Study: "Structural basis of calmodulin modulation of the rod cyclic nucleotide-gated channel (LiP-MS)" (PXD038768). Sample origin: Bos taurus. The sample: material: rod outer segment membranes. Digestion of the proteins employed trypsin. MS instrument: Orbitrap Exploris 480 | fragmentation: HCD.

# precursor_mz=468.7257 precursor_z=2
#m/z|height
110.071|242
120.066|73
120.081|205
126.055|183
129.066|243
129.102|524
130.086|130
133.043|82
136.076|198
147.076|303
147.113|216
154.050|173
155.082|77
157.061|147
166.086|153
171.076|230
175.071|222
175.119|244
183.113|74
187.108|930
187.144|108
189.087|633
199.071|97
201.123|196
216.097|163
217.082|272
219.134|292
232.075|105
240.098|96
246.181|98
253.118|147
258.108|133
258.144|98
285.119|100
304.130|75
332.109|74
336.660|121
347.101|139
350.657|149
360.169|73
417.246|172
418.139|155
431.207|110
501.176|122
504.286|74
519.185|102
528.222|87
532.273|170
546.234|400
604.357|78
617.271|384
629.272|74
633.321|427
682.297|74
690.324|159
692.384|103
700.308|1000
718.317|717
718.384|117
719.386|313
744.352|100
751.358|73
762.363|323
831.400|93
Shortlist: {"KAC(+57.02)ADATLS": "near certain, 99%"}
Modifications: carbamidomethylation on C3
Formula: C37H65N11O15S
Calculated monoisotopic mass: 935.4382 Da
Intensity explained: 32%
Backbone bonds with an ion: 6 of 8
Source protein: Guanine nucleotide-binding protein G(I)/G(S)/G(T) subunit beta-1 (GNB1, P62871)
Organism: Bos taurus
Measured neutral mass: 935.437 Da
Peak labels:
133.043	immonium C(cam)
183.113	b2-NH3
201.123	y2-H2O
219.134	y2
258.108	int(ADA)
347.101	int(C(+57.02)AD)
350.657	b7-H2O^2+
360.169	b3
418.139	int(AC(+57.02)AD)
431.207	b4
528.222	b5-H2O
546.234	b5
617.271	b6
690.324	a7
700.308	b7-H2O
718.317	b7
831.400	b8